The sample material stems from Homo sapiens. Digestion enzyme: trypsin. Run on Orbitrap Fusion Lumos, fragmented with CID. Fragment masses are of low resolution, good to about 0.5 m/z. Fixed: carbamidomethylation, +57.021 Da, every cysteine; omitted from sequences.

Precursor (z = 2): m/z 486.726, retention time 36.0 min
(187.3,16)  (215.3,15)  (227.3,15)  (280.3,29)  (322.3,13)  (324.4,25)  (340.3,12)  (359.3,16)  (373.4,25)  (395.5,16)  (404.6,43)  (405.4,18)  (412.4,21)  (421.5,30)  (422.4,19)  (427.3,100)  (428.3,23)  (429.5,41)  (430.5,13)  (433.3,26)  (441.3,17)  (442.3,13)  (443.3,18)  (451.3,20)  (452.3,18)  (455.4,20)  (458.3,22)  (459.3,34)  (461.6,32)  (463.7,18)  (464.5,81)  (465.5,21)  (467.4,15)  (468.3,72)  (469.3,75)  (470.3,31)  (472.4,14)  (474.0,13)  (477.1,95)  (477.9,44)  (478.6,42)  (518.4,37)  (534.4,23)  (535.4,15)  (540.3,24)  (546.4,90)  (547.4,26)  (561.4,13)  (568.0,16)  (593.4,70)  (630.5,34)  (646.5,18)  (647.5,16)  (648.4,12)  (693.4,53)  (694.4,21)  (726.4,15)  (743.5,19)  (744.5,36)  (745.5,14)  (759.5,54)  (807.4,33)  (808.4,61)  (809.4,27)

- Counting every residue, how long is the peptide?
  Its length is 8 residues.

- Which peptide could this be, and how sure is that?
  VFDAIM[Oxidation]NF (98%)

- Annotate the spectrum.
  280.3: y2; 427.3: y3; 428.3: y3+i; 433.3: b4; 540.3: y4; 546.4: b5; 547.4: b5+i; 693.4: b6; 694.4: b6+i; 726.4: y6; 807.4: b7

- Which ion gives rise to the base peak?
  m/z 427.3 is due to y3, that is, the last 3 residues (MNF), charge 1+.